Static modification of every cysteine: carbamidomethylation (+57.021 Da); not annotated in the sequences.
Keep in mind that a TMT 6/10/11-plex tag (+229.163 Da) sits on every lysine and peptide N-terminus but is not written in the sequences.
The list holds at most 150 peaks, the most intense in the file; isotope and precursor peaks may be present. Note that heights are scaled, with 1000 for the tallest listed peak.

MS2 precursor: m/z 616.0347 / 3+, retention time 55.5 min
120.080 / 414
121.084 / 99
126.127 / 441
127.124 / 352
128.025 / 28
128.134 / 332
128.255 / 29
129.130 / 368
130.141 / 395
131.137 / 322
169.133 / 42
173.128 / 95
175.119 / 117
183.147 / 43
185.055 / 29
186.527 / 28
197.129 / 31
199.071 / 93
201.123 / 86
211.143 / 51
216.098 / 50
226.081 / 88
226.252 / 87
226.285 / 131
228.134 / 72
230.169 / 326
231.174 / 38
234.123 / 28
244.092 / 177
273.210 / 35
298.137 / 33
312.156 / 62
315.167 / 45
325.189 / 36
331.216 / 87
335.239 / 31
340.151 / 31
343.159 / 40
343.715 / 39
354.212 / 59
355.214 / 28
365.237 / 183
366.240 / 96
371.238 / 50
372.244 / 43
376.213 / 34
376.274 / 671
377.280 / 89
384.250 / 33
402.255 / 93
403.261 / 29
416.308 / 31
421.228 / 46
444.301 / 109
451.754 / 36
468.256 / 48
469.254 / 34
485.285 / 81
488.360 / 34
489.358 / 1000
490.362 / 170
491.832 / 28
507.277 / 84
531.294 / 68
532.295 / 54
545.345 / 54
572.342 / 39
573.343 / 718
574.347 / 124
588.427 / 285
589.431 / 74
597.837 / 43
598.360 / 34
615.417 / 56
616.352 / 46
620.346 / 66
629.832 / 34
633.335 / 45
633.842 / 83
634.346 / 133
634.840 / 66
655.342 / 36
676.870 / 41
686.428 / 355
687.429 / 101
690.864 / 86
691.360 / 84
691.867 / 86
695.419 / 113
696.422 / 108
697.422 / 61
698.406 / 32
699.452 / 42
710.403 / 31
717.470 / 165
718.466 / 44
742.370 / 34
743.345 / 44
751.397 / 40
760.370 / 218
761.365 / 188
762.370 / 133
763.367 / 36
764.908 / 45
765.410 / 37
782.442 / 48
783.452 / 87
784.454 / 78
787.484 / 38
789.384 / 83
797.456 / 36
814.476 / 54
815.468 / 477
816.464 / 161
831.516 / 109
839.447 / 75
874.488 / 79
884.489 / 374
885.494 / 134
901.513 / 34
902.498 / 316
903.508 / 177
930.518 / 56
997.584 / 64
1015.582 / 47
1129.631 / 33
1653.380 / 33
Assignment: TIEIESLNEVLK
Confidence: secure, 99%
Mods: only the fixed ones; Molecular formula: C77[13C]8H146N16[15N]2O26; Precursor error: -2.3 ppm; Intensity explained: 63%; Bond coverage: 11 of 11; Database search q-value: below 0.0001; Organism: Homo sapiens; Observed mass: 1845.082 Da; Order taken from the database: none
Fragment annotation: 126.127 -> reporter ion; 127.124 -> reporter ion; 128.134 -> reporter ion; 129.130 -> reporter ion; 130.141 -> reporter ion; 131.137 -> reporter ion; 173.128 -> internal-SL-CO; 201.123 -> internal-SL; 216.098 -> internal-NE-CO; 226.081 -> internal-NE-H2O; 228.134 -> internal-LN; 230.169 -> intact tag; 231.174 -> intact tag 13C; 244.092 -> internal-NE; 315.167 -> internal-SLN; 331.216 -> b1; 343.159 -> internal-NEV; 376.274 -> y1; 377.280 -> y1 13C; 416.308 -> a2; 444.301 -> b2; 489.358 -> y2; 490.362 -> y2 13C; 545.345 -> a3; 573.343 -> b3; 574.347 -> b3 13C; 588.427 -> y3; 589.431 -> y3 13C; 686.428 -> b4; 687.429 -> b4 13C; 699.452 -> y4-H2O; 717.470 -> y4; 797.456 -> b5-H2O; 814.476 -> y5-NH3; 815.468 -> b5; 816.464 -> b5 13C; 831.516 -> y5; 884.489 -> b6-H2O; 885.494 -> b6-H2O 13C; 902.498 -> b6; 903.508 -> b6 13C; 997.584 -> b7-H2O; 1015.582 -> b7; 1129.631 -> b8

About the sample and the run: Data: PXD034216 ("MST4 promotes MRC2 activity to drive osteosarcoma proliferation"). The sample was taken from Homo sapiens. Recorded for this sample: strain: SaOS-2; material: osteosarcoma cells; tmt mix: MST4 overexpression and empty vector control, three replicates each. Digestion: trypsin. Instrument = Orbitrap Fusion; fragmentation = HCD.